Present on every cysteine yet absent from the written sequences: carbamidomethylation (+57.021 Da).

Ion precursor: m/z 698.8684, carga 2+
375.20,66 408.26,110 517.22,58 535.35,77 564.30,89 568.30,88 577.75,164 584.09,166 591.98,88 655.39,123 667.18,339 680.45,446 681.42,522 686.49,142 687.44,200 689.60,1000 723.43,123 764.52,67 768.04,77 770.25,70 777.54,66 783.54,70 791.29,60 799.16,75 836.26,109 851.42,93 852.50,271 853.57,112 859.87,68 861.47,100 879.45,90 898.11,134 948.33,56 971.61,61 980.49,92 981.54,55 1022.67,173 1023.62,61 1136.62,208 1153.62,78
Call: M[Oxidation]LNGLEDSIGLSK[Label:2H(4)] - 75%
Observed mass: 1395.722 Da
Explained peaks: 375.20 is b(3); 408.26 is y(4); 517.22 is a(5); 689.60 is parent-H2O 2+; 723.43 is y(7); 852.50 is y(8); 853.57 is y(8) isotope; 1022.67 is y(10); 1023.62 is y(10) isotope; 1136.62 is y(11)

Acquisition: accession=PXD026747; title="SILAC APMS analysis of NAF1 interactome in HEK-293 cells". Biological source: Homo sapiens. Experimental condition: strain: Flp-In T-REx 293; material: cells; time: 3 h induction. Proteins were cut into peptides with trypsin. What were the spectra measured on? LTQ Orbitrap Elite. Fragments were measured at unit resolution, so match them within 0.5 m/z.